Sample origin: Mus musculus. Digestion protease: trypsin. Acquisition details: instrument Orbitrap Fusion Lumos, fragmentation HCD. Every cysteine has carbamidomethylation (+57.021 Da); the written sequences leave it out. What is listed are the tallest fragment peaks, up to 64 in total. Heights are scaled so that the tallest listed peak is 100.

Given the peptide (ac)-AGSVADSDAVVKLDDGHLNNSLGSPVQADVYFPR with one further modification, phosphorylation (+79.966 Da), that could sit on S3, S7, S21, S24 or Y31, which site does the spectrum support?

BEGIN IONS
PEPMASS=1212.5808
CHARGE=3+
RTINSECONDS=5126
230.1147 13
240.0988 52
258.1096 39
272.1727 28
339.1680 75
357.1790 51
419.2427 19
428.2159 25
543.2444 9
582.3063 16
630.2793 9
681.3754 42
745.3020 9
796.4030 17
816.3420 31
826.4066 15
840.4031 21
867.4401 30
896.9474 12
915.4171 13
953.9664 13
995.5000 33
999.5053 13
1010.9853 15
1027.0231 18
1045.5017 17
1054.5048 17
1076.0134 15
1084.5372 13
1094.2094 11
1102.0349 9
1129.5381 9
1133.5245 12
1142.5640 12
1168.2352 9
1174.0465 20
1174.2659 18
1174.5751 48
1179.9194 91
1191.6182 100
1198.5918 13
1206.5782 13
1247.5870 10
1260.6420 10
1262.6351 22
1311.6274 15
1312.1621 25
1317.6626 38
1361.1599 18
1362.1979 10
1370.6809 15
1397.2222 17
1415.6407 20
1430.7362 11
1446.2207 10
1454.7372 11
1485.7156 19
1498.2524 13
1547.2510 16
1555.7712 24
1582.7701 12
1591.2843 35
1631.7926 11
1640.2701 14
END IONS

The modification is assigned to S24: (ac)-AGSVADSDAVVKLDDGHLNNSLGS(ph)PVQADVYFPR. b21(2+) at 1054.5048 and y12 at 1415.6407 will fit S24 but will not fit S21. Ion evidence (y5 at 681.3754, y8 at 995.5000 and y10 at 1191.6182) fits S24, not Y31. b9 at 816.3420, b17(2+) at 840.4031 and y12 at 1415.6407 can be matched with the modification on S24, but not with it on S7.

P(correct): 0.99
Explained peaks:
272.17 y2
419.24 y3
582.31 y4
681.38 y5
796.40 y6
867.44 y7
995.50 y8
1191.62 y10
1415.64 y12
1076.01 y19(2+)
1133.52 y20(2+)
1247.59 y22(2+)
1311.63 y23(2+)
1361.16 y24(2+)
1446.22 y26(2+)
1547.25 y28(2+)
1640.27 y30(2+)
258.11 b3
357.18 b4
428.22 b5
543.24 b6
630.28 b7
745.30 b8
816.34 b9
915.42 b10
1142.56 b12
1370.68 b14
1485.72 b15
840.40 b17(2+)
896.95 b18(2+)
953.97 b19(2+)
1010.99 b20(2+)
1054.50 b21(2+)
1260.64 y11-H3PO4
1317.66 y12-H3PO4
1027.02 y19-H3PO4(2+)
1084.54 y20-H3PO4(2+)
1198.59 y22-H3PO4(2+)
1262.64 y23-H3PO4(2+)
1312.16 y24-H3PO4(2+)
1397.22 y26-H3PO4(2+)
1454.74 y27-H3PO4(2+)
1498.25 y28-H3PO4(2+)
1555.77 y29-H3PO4(2+)
1591.28 y30-H3PO4(2+)
240.10 b3-H2O
339.17 b4-H2O
1045.50 b21-H2O(2+)
1102.03 b22-H2O(2+)
230.11 a3
1179.92 parent-H3PO4(3+)
1206.58 parent-H2O(3+)